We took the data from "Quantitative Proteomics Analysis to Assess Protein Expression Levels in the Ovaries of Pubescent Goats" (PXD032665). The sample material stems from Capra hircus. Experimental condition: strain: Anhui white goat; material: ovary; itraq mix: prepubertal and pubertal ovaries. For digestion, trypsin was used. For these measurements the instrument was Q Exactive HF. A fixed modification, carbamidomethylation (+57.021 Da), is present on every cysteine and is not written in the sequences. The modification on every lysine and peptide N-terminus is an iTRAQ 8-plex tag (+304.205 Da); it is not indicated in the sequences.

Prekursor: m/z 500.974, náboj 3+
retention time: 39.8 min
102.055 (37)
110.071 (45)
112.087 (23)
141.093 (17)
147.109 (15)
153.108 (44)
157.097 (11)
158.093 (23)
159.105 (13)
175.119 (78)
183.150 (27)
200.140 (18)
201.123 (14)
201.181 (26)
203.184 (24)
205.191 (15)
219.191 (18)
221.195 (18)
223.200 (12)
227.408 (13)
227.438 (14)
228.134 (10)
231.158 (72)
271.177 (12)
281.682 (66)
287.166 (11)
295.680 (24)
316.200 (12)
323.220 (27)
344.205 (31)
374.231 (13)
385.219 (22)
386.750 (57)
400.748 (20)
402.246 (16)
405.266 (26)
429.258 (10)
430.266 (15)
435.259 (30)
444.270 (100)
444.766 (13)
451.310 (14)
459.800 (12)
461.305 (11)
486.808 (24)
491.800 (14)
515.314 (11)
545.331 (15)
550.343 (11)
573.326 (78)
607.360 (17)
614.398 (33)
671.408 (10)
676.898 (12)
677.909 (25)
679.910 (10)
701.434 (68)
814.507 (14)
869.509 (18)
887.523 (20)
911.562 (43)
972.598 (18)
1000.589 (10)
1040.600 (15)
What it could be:
1. REPLSLVNLR, near certain
PTMs: only the fixed ones; Organism: Capra hircus; Neutral mass: 1499.900 Da
Labelled peaks: 102.055 E immonium; 112.087 R-NH3 immonium; 158.093 y1-NH3; 175.119 y1; 200.140 int(NL-CO); 201.123 int(LS); 228.134 int(NL); 231.158 b1 2+; 271.177 y2-NH3; 287.166 b2-NH3 2+; 295.680 b2 2+; 344.205 b3 2+; 385.219 y3-NH3; 400.748 b4 2+; 402.246 y3; 435.259 b5-H2O 2+; 444.270 b5 2+; 461.305 b1; 491.800 b6-H2O 2+; 550.343 b7 2+; 573.326 b2-NH3; 607.360 b8 2+; 614.398 y5; 701.434 y6; 814.507 y7; 869.509 b5-H2O; 887.523 b5; 911.562 y8; 1000.589 b6; 1040.600 y9